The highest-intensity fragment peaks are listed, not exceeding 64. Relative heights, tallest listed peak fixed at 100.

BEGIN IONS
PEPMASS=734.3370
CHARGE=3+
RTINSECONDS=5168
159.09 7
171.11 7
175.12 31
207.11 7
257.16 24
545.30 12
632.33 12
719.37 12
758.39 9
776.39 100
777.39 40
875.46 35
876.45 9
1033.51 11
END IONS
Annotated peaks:
175.12 y1 +R
545.30 y5
632.33 y6 +S
719.37 y7 +S
776.39 y8 +G
875.46 y9 +V
1033.51 y11 +SA
758.39 y8-H2O
171.11 internal GL
Leading candidate: GGGLSDMFGGGMTSAVGSSGLAER
Match probability: 90%
Competing matches: -
Mods: none
Formula: C89H145N27O34S2
Share of listed intensity explained: 72%
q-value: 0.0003
Observed mass: 2199.989 Da

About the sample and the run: Sample: Microbacterium sp. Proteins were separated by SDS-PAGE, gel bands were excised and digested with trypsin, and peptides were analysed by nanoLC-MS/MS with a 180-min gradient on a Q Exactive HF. Experimental condition: strain: HG3. The proteins had been digested by trypsin. Instrument used: Q Exactive HF.